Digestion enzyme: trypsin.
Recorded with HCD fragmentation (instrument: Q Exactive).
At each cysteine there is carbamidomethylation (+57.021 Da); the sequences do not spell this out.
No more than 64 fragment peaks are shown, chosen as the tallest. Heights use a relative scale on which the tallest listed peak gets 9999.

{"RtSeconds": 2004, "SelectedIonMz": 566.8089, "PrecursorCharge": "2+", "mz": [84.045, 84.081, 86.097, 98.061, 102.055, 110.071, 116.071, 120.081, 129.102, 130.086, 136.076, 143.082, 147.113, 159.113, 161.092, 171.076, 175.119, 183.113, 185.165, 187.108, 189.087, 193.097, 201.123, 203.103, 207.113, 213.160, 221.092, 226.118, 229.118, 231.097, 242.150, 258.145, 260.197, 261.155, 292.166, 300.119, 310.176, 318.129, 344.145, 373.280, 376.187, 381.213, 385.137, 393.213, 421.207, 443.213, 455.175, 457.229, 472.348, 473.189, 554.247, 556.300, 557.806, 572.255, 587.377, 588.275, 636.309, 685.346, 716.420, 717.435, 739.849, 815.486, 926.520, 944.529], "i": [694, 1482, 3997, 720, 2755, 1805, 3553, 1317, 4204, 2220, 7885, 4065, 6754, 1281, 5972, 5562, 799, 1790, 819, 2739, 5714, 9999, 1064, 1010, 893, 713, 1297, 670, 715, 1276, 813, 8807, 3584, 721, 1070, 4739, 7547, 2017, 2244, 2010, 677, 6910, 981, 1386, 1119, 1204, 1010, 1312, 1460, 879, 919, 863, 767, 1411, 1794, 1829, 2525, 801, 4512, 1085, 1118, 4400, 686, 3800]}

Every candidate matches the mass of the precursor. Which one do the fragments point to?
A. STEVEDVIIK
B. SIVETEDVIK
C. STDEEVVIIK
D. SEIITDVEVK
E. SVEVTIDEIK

STEVEDVIIK, option A.

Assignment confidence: 99%
Fragment matches:
84.045 immonium E-H2O
84.081 immonium K-NH3
86.097 immonium L/I
102.055 immonium E
129.102 y1-H2O
130.086 y1-NH3
147.113 y1
161.092 a2
171.076 b2-H2O
189.087 b2
260.197 y2
300.119 b3-H2O
318.129 b3
344.145 internal-VED
373.280 y3
443.213 internal-VEDV
457.229 internal-EDVI
472.348 y4
473.189 internal-EVED
557.806 precursor-H2O 2+
587.377 y5
716.420 y6
815.486 y7
926.520 y8-H2O
944.529 y8